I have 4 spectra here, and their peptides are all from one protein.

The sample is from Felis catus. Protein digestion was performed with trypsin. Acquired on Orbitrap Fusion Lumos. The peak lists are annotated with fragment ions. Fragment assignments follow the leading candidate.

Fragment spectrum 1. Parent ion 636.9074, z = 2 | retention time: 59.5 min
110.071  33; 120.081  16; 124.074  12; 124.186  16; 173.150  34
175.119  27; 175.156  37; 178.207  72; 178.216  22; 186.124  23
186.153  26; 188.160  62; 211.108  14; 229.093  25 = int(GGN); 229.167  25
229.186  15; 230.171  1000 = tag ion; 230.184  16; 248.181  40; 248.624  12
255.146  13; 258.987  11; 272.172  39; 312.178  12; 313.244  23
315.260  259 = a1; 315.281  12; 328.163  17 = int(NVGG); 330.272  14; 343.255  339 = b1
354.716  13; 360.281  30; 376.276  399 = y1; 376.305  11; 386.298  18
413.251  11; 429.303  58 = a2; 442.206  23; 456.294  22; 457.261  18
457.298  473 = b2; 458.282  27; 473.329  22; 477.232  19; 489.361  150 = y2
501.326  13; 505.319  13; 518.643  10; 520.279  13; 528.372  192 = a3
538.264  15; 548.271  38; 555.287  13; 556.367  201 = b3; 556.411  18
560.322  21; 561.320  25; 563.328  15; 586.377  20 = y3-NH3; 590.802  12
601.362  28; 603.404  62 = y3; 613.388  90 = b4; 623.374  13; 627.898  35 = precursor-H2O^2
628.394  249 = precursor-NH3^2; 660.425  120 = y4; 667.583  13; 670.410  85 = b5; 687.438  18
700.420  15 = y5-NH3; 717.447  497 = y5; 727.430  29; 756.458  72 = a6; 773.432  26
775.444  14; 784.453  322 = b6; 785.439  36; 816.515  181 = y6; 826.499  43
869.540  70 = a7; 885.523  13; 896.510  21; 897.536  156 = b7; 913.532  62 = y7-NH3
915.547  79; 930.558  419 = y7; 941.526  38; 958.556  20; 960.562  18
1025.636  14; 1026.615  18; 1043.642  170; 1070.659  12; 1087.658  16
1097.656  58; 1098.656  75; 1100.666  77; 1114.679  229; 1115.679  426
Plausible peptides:
1. (tmt)-LNVGGNIK(tmt) (almost certain, 99%)

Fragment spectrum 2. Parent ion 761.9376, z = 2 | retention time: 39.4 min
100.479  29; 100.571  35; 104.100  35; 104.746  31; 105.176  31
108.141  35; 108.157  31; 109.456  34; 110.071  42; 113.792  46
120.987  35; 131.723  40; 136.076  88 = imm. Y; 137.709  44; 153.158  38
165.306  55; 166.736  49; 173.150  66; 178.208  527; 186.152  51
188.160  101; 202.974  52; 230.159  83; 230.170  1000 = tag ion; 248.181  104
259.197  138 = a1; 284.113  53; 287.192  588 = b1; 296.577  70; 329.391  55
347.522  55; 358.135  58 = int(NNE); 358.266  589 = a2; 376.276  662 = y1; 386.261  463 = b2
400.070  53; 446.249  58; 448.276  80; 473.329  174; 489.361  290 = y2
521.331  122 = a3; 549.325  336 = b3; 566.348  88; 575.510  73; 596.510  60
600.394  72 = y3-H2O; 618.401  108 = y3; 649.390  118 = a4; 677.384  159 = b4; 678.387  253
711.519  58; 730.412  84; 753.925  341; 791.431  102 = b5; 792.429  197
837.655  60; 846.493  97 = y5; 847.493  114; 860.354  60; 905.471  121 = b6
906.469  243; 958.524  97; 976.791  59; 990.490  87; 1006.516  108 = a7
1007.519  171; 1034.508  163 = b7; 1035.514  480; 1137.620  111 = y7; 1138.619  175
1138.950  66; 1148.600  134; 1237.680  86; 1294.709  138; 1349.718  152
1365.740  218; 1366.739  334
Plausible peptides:
1. (tmt)-GVYQNNEIK(tmt) (almost certain, 99%)

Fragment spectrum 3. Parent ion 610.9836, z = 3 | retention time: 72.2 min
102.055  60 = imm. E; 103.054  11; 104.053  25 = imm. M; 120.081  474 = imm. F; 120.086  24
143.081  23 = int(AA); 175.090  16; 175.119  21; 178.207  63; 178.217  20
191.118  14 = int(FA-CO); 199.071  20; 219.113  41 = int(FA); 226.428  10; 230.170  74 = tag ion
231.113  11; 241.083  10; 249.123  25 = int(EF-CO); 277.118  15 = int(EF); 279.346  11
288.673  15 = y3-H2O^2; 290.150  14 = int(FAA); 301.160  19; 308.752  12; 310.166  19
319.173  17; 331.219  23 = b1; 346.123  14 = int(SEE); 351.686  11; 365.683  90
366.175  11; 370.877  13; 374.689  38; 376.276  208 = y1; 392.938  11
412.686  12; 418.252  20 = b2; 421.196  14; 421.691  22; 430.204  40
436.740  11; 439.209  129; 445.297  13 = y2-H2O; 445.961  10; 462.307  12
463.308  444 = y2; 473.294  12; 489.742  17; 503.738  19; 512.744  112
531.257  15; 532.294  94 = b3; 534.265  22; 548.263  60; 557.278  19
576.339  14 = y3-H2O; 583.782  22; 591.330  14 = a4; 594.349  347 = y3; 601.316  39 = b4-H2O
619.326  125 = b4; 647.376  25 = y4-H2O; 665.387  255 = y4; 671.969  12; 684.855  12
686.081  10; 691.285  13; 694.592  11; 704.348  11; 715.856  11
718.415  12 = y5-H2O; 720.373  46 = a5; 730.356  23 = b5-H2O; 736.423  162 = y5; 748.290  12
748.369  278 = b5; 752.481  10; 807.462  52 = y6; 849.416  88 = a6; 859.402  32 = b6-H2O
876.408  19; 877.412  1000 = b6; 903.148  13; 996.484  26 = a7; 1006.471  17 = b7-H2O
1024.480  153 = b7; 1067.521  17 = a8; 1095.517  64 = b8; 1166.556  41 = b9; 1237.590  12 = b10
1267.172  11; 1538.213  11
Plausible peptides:
1. (tmt)-TSNSEEFAAAMSK(tmt) (almost certain, 99%)

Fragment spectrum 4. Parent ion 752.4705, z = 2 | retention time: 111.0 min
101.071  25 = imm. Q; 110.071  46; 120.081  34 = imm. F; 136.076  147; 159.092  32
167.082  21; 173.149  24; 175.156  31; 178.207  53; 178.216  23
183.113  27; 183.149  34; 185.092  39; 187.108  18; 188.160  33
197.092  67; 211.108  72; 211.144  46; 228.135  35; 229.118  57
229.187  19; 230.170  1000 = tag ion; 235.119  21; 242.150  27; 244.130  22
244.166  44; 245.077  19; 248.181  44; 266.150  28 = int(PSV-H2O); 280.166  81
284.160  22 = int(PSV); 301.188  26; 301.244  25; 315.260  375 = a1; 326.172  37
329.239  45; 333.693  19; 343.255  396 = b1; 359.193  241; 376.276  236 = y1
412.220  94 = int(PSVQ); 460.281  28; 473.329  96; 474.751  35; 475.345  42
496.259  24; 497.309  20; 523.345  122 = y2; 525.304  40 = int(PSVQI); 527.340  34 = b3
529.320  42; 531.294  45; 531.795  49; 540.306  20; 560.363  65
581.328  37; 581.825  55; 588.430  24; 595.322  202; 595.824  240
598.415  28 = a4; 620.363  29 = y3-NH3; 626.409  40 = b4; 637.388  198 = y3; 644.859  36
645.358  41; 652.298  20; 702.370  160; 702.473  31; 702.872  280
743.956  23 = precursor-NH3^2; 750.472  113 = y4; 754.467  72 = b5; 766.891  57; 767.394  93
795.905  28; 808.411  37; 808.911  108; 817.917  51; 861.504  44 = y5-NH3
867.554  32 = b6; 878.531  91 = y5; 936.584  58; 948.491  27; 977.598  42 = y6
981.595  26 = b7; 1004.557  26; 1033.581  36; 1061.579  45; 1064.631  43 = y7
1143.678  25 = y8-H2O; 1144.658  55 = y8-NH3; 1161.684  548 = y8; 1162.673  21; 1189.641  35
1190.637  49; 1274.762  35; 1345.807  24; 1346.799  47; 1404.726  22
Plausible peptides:
1. (tmt)-IPSVQINFK(tmt) (almost certain, 99%)

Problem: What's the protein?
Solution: Vitellogenin domain-containing protein (APOB, A0ABI7X5H2).